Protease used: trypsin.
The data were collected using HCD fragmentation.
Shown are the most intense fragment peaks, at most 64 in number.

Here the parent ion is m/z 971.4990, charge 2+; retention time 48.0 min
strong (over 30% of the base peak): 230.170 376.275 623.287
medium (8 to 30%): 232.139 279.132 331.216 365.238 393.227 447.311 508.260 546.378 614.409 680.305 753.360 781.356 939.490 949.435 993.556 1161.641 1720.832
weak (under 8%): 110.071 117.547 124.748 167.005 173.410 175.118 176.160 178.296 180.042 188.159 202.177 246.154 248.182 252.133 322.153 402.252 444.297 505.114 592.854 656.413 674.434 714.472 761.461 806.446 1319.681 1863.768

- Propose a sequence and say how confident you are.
  [TMT6plex]-YDDGTPATMSQVAK[TMT6plex]
Certainty: 0.99
Other candidates: none

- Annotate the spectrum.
  376.275 is y1; 447.311 is y2; 546.378 is y3; 674.434 is y4; 761.461 is y5; 993.556 is y7; 1161.641 is y9; 393.227 is b1; 508.260 is b2; 623.287 is b3; 680.305 is b4; 781.356 is b5; 949.435 is b7; 365.238 is a1; 753.360 is a5; 230.170 is cleaved tag

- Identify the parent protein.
  Cytochrome c1, heme protein, mitochondrial (Cyc1, Q9D0M3, Mus musculus), residues 255 to 268.

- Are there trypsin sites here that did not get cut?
  Missed cleavages: none.

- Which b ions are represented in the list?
  b1, b2, b3, b4, b5 and b7.

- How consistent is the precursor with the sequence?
  With a calculated m/z of 971.5032, the error comes to -4.4 ppm.